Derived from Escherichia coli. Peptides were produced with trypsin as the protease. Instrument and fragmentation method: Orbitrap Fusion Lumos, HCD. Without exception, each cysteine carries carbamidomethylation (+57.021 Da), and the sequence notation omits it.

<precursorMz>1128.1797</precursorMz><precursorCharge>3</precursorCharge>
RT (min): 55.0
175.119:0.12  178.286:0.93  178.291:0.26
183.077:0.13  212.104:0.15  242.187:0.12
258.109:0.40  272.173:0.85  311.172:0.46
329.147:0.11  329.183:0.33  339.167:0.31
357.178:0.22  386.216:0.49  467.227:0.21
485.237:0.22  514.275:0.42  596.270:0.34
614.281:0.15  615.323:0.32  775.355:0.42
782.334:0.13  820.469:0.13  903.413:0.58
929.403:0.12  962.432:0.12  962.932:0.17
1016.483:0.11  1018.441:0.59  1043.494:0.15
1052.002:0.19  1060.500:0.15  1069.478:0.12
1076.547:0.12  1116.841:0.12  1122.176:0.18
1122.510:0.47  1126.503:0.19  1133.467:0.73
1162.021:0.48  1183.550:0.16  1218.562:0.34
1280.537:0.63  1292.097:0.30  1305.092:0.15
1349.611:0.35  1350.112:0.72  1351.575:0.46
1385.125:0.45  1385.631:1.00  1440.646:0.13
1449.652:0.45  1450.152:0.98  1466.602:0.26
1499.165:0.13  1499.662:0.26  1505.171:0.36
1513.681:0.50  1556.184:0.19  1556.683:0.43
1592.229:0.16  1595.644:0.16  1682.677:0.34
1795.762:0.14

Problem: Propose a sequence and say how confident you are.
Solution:
- EAGVQEADFLANVDKLSEDAFDDQCTGANPR [99%]

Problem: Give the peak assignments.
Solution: 175.119 y(1), 183.077 b(2)-H2O, 212.104 int(NP), 242.187 int(KL), 258.109 b(3), 272.173 y(2), 329.147 int(QEA), 329.183 a(4), 339.167 b(4)-H2O, 357.178 b(4), 386.216 y(3), 467.227 b(5)-H2O, 485.237 b(5), 514.275 y(5), 596.270 b(6)-H2O, 614.281 b(6), 615.323 y(6), 775.355 y(7), 782.334 b(8)-H2O, 903.413 y(8), 929.403 b(9)-H2O, 962.432 y(17)++, 962.932 y(17)++ isotope, 1016.483 b(19)++, 1018.441 y(9), 1043.494 b(20)-NH3++, 1052.002 b(20)++, 1060.500 b(10), 1069.478 y(19)++, 1122.176 p-H2O+++, 1122.510 p-NH3+++, 1126.503 y(20)++, 1133.467 y(10), 1162.021 y(21)++, 1218.562 y(22)++, 1280.537 y(11), 1292.097 y(23)++, 1349.611 y(24)++, 1350.112 y(24)++ isotope, 1351.575 y(12), 1385.125 y(25)++, 1385.631 y(25)++ isotope, 1440.646 y(26)-H2O++, 1449.652 y(26)++, 1450.152 y(26)++ isotope, 1466.602 y(13), 1499.165 b(28)++, 1499.662 b(28)++ isotope, 1505.171 y(27)-NH3++, 1513.681 y(27)++, 1556.184 b(29)++, 1556.683 b(29)++ isotope, 1595.644 y(14), 1682.677 y(15), 1795.762 y(16)